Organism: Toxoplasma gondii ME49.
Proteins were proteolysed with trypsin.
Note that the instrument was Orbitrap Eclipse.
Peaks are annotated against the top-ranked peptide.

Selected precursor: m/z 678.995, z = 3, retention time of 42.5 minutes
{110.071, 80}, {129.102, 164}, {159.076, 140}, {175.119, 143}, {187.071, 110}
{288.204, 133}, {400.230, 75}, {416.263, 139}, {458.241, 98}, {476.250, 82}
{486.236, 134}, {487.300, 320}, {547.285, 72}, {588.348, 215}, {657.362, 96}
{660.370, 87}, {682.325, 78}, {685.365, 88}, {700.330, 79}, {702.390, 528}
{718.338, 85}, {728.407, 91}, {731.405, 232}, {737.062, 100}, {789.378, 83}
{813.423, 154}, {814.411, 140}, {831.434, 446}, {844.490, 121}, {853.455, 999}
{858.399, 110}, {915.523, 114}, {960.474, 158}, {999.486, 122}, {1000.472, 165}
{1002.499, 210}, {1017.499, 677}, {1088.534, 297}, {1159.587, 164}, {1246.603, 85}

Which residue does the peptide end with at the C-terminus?
Residue: arginine (R).

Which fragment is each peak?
{"y9": 1017.499, "y6": 702.390, "y7": 831.434, "y4": 487.300, "y10": 1088.534, "y5": 588.348, "b12-H2O": 1000.472, "y8": 960.474, "y7-H2O": 813.423, "y1": 175.119, "b2": 159.076, "y7-NH3": 814.411, "y3": 416.263, "y2": 288.204, "y9-H2O": 999.486, "internal-GE": 187.071, "b10-H2O": 858.399, "y6-NH3": 685.365, "b8": 718.338, "y12": 1246.603, "b9": 789.378, "b8-H2O": 700.330}

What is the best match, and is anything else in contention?
ASSSSQGLASAAGEENTAQLR
Confidence: high

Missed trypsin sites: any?
It has none.

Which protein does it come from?
Phosphoglycerate mutase family protein (TGME49_276210, S8GJA5), residues 682 to 702.